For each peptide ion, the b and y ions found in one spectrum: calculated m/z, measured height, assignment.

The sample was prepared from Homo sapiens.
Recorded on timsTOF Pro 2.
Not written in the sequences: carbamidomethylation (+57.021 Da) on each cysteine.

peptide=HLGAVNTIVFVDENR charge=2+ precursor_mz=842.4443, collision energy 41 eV
592.320  32.1 b6
632.300  38.1 y5
693.368  100.0 b7
779.368  48.6 y6
806.452  21.0 b8
878.437  37.6 y7
905.520  23.2 b9
1206.611  36.5 y10
1433.738  44.2 y13

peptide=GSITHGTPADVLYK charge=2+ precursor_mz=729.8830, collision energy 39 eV
310.176  27.9 y2
423.260  81.1 y3
496.251  52.7 b5
522.329  33.3 y4
637.356  53.2 y5
654.321  33.8 b7
751.373  47.8 b8
805.445  61.7 y7
906.493  39.8 y8
937.437  22.9 b10
963.515  100.0 y9
1036.506  17.9 b11
1100.573  39.8 y10
1149.590  36.3 b12
1201.621  26.9 y11
1312.653  49.8 b13

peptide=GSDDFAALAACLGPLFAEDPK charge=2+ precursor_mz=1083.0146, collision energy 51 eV
522.183  92.1 b5
664.257  85.3 b7
777.341  64.7 b8
919.416  100.0 b10
973.499  18.6 y9
1086.583  68.6 y10
1246.614  68.6 y11

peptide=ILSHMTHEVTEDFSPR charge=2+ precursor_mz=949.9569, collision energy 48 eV
451.266  62.0 b4
506.272  42.0 y4
582.307  49.5 b5
683.354  100.0 b6
820.413  50.5 b7
950.458  73.0 y8
1048.524  10.0 b9
1216.559  42.0 y10
1317.607  31.0 y11
1448.647  28.0 y12

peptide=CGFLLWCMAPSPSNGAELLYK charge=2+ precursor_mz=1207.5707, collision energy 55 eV
365.128  53.1 b3
423.260  68.4 y3
478.212  100.0 b4
536.344  26.0 y4
591.296  67.3 b5
665.387  23.0 y5
777.375  67.3 b6
793.445  33.2 y7
907.488  31.1 y8
1068.446  31.6 b8
1091.573  33.2 y10
1139.484  49.0 b9
1178.605  11.7 y11
1275.658  32.2 y12
1346.695  11.7 y13
1477.736  15.3 y14

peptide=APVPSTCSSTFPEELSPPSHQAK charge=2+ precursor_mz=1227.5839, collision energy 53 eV
483.267  85.9 y4
667.352  45.3 y6
764.405  89.1 y7
851.437  55.5 y8
988.440  50.0 b10
1093.564  81.2 y10
1135.509  68.0 b11
1319.659  100.0 y12